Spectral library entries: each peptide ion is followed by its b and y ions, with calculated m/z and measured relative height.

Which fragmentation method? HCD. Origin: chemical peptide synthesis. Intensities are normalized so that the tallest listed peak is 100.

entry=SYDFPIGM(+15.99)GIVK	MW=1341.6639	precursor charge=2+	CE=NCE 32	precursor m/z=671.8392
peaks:
1092.576  14 (y10)
977.549  12 (y9)
830.480  84 (y8)
733.428  12 (y7)
620.344  26 (y6)
610.251  1 (b5)
563.322  2 (y5)
513.198  2 (b4)
489.278  4 (y9++)
416.287  4 (y4)
415.744  26 (y8++)
366.130  100 (b3)
251.103  42 (b2)
246.181  5 (y2)
147.113  5 (y1)

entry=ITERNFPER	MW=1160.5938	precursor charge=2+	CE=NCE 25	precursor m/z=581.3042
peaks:
987.489  93 (b8)
761.394  27 (b6)
662.326  17 (y5)
614.326  8 (b5)
548.283  11 (y4)
524.762  9 (y8++)
500.283  8 (b4)
494.248  3 (b8++)
474.238  6 (y7++)
409.717  58 (y6++)
401.214  18 (y3)
215.139  8 (b2)
175.119  100 (y1)

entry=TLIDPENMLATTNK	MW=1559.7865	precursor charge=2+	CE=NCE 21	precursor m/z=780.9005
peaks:
1346.662  26 (y12)
1233.578  56 (y11)
1199.598  2 (b11)
1118.551  76 (y10)
1098.550  5 (b10)
1027.513  3 (b9)
1021.498  3 (y9)
914.429  4 (b8)
892.456  4 (y8)
783.388  2 (b7)
778.413  4 (y7)
730.377  5 (y13++)
673.835  38 (y12++)
669.345  2 (b6)
647.372  7 (y6)
617.293  20 (y11++)
559.779  52 (y10++)
534.288  14 (y5)
463.251  16 (y4)
443.250  54 (b4)
362.203  10 (y3)
328.223  27 (b3)
261.156  5 (y2)
215.139  100 (b2)
147.113  2 (y1)

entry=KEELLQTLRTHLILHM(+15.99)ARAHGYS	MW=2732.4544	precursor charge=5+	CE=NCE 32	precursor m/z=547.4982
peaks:
1045.463  6 (y9)
908.404  14 (y8)
845.007  9 (b14++)
822.457  6 (b21+++)
788.464  14 (b13++)
783.099  10 (y20+++)
761.369  13 (y7)
745.404  18 (y19+++)
731.922  42 (b12++)
707.709  31 (y18+++)
692.861  13 (y12++)
675.380  100 (b11++)
665.023  47 (y17+++)
658.372  18 (b16+++)
636.319  48 (y11++)
631.341  19 (y16+++)
613.356  75 (b5)
606.851  16 (b10++)
579.777  57 (y10++)
556.327  4 (b9++)
541.612  5 (y14+++)
525.979  9 (b13+++)
523.235  51 (y9++)
500.271  65 (b4)
488.284  17 (b12+++)
463.194  8 (y4)
462.243  9 (y12+++)
454.706  5 (y8++)
450.589  9 (b11+++)
424.549  4 (y11+++)
387.187  17 (b3)
371.221  8 (b9+++)
269.113  25 (y2)
258.145  17 (b2)
194.097  4 (b3++)
106.050  66 (y1)

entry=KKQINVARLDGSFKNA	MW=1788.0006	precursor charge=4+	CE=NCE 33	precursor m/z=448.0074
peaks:
1310.754  1 (b12)
729.415  8 (b13++)
702.883  2 (y13++)
655.881  17 (b12++)
646.341  5 (y12++)
623.315  4 (y6)
612.365  8 (b11++)
589.320  18 (y11++)
567.325  2 (b15+++)
554.309  7 (y15+++)
539.786  28 (y10++)
504.267  8 (y9++)
498.340  7 (b4)
479.261  6 (y4)
385.256  7 (b3)
332.193  10 (y3)
257.197  4 (b2)
240.134  5 (y4++)
204.098  17 (y2)
129.102  100 (b2++)

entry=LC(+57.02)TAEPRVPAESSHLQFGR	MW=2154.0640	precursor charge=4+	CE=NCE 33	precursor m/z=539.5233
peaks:
1228.607  3 (y11)
1131.554  2 (y10)
1060.517  2 (y9)
941.482  5 (y17++)
931.474  9 (y8)
890.958  19 (y16++)
855.440  9 (y15++)
844.442  7 (y7)
790.918  36 (y14++)
768.367  2 (b14++)
757.410  13 (y6)
681.334  43 (y18+++)
664.341  2 (y12++)
627.990  100 (y17+++)
620.352  50 (y5)
614.807  10 (y11++)
594.308  26 (y16+++)
570.629  5 (y15+++)
566.281  2 (y10++)
530.762  4 (y9++)
527.615  53 (y14+++)
507.267  40 (y4)
466.241  13 (y8++)
422.725  5 (y7++)
379.209  36 (y3)
375.170  2 (b3)
274.122  19 (b2)
232.140  3 (y2)
175.119  4 (y1)

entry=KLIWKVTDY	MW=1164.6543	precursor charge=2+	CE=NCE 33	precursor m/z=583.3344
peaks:
1037.567  54 (y8)
984.588  14 (b8)
924.483  96 (y7)
869.561  14 (b7)
811.398  100 (y6)
768.513  29 (b6)
669.445  21 (b5)
625.319  79 (y5)
541.350  39 (b4)
497.224  7 (y4)
492.797  36 (b8++)
462.745  7 (y7++)
398.156  14 (y3)
355.270  46 (b3)
297.108  46 (y2)
242.186  43 (b2)
182.081  61 (y1)

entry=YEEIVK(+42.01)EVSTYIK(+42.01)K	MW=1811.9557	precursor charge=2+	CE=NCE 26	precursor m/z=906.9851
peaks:
1520.857  10 (y12)
1496.752  2 (b12)
1391.814  17 (y11)
1278.730  69 (y10)
1179.662  100 (y9)
1119.557  3 (b9)
1032.525  12 (b8)
1009.556  69 (y8)
933.456  14 (b7)
880.514  42 (y7)
804.414  13 (b6)
781.445  53 (y6)
760.932  2 (y12++)
696.411  4 (y11++)
694.413  15 (y5)
639.869  10 (y10++)
634.308  17 (b5)
593.366  16 (y4)
590.335  7 (y9++)
535.240  38 (b4)
430.302  16 (y3)
422.156  73 (b3)
317.218  31 (y2)
293.113  36 (b2)
147.113  11 (y1)

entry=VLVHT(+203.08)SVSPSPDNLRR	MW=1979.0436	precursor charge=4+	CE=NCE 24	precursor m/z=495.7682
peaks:
627.666  6 (y15+++)
614.326  100 (y11++)
589.971  11 (y14+++)
570.810  37 (y10++)
521.275  57 (y9++)
477.759  77 (y8++)
449.287  22 (b4)
429.233  4 (y7++)
347.853  14 (y9+++)
318.842  5 (y8+++)
312.228  7 (b3)
279.677  27 (y4++)
213.160  59 (b2)

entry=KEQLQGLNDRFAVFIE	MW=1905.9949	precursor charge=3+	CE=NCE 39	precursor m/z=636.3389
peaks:
1400.728  1 (b12)
1026.521  3 (b9)
823.936  5 (b14++)
750.402  24 (b13++)
700.868  41 (b12++)
684.367  4 (b6)
665.349  9 (b11++)
627.346  5 (b5)
591.815  7 (b10++)
499.287  7 (b4)
386.203  10 (b3)
261.145  28 (y2)
258.145  7 (b2)
148.060  100 (y1)

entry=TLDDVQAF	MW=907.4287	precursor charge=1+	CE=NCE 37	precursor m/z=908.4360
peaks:
544.261  7 (b5)
445.193  76 (b4)
365.182  3 (y3)
330.166  40 (b3)
237.123  5 (y2)
215.139  100 (b2)
166.086  46 (y1)